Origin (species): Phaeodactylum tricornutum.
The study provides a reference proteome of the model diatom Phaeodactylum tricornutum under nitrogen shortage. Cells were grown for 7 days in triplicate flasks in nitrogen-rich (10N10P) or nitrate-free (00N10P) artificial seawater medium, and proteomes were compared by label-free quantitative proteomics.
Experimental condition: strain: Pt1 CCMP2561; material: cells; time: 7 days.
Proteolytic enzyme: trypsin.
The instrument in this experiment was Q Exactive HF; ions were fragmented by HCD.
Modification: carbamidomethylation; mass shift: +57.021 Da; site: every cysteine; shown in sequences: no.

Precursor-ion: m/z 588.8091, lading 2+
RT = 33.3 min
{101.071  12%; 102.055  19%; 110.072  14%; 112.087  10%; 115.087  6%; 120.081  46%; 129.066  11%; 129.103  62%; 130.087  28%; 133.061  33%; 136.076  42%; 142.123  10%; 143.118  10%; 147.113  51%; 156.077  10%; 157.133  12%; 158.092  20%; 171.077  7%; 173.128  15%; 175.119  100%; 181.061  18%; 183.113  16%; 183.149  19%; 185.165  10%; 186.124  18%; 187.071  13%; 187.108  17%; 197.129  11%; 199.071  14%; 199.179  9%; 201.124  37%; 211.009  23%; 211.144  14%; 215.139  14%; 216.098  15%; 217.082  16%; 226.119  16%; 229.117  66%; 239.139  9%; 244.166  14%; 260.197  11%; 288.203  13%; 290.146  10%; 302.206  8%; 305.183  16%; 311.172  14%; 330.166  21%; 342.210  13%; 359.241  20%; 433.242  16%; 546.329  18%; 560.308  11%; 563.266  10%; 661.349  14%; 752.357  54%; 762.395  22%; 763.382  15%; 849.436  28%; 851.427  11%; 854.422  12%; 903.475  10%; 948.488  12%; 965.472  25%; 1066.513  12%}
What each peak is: 147.113 (y1 +K), 305.183 (y3 +AS), 433.242 (y5 +GA), 546.329 (y6 +L), 661.349 (y7 +D), 762.395 (y8 +T), 849.436 (y9 +S), 948.488 (y10 +V), 229.117 (b2 +ID), 129.103 (y1-H2O), 130.087 (y1-NH3), 854.422 (b9-H2O), 201.124 (a2), 330.166 (internal TDL)
Sequence: IDVSTDLGAASK (prob. 99%)
Error: +0.2 ppm
Share of listed intensity explained: 31%
Bond coverage: 8 of 11
Observed mass: 1175.604 Da